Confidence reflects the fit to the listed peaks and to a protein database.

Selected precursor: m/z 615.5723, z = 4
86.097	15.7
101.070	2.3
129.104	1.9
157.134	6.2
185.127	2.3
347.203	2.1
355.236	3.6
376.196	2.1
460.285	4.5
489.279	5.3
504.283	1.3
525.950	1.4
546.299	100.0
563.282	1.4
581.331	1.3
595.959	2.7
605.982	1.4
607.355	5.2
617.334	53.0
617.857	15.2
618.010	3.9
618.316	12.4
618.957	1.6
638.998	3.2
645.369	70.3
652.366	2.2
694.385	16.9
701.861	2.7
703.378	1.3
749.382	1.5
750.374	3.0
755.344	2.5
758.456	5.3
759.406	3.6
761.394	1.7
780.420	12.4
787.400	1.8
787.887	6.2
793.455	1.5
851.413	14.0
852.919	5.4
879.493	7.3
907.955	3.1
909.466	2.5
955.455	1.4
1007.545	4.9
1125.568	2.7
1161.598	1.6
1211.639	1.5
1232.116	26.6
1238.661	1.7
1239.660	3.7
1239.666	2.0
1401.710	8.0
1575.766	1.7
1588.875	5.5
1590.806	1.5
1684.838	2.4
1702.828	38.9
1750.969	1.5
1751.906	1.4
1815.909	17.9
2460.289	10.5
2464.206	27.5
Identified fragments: 376.196 y3 | 489.279 y4 | 546.299 y5 | 645.369 y6 | 758.456 y7 | 618.316 y11 2+ | 595.959 y16 3+ | 787.400 b14 2+ | 851.413 b15 2+ | 907.955 b16 2+ | 787.887 y14-NH3 2+ | 750.374 b13-NH3 2+ | 86.097 immonium L/I | 101.070 immonium Q
Plausible peptides:
  GKLFVEHGQDIYEGQIVGLNSR | 90%
Explained intensity: 42%
Bonds covered: 8 of 21
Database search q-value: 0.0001
Measured neutral mass: 2458.260 Da
Order not shown by the fragments: G1-E6, H7-I11, Y12-G14, N20-R22

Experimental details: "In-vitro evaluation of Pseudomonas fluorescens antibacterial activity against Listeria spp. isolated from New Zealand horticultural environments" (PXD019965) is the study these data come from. In terms of species, the sample is from Pseudomonas fluorescens. The sample: material: cells; medium: BHI broth; time: 24 h growth; extract: whole-cell lysate, tryptic digest. The proteins were cleaved with trypsin. Instrument | TripleTOF 6600.